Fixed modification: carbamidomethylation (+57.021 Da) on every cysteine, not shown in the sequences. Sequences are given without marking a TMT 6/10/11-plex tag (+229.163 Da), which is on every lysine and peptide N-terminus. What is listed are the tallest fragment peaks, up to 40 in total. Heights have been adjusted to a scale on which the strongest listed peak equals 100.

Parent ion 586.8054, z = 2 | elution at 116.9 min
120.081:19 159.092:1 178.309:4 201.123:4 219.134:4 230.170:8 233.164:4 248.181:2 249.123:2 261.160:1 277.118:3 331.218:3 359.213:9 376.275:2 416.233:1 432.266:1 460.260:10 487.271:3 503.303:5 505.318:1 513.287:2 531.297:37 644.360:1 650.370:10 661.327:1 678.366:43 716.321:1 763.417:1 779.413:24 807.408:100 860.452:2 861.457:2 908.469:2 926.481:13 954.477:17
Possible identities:
  ETAFEFLS (prob. 0.99)
Modified residues: only the fixed ones
Formula: C52[13C]4H82N9[15N]O17
Mass error: -0.1 ppm
Explained intensity: 93%
Backbone bonds with an ion: 6 of 7
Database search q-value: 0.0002
Protein's organism: Mus musculus
Cleavage: one end was not made by the enzyme
Residues the ladder does not order: L7-S8
Ions assigned: 807.408 = b5, 678.366 = b4, 531.297 = b3, 779.413 = a5, 120.081 = immonium F, 954.477 = b6, 926.481 = a6, 650.370 = a4, 460.260 = b2, 359.213 = b1, 230.170 = whole tag, 503.303 = a3, 219.134 = y2, 233.164 = int(FL-CO), 201.123 = y2-H2O, 277.118 = int(FE), 331.218 = a1, 513.287 = b3-H2O, 249.123 = int(FE-CO), 261.160 = int(FL), 432.266 = a2

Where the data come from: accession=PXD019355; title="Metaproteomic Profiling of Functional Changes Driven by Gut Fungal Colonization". This one is from Mus musculus. Sample conditions: material: jejunal tissue. Digestion was done with trypsin. MS2 spectra: HCD, acquired on Orbitrap Fusion Lumos.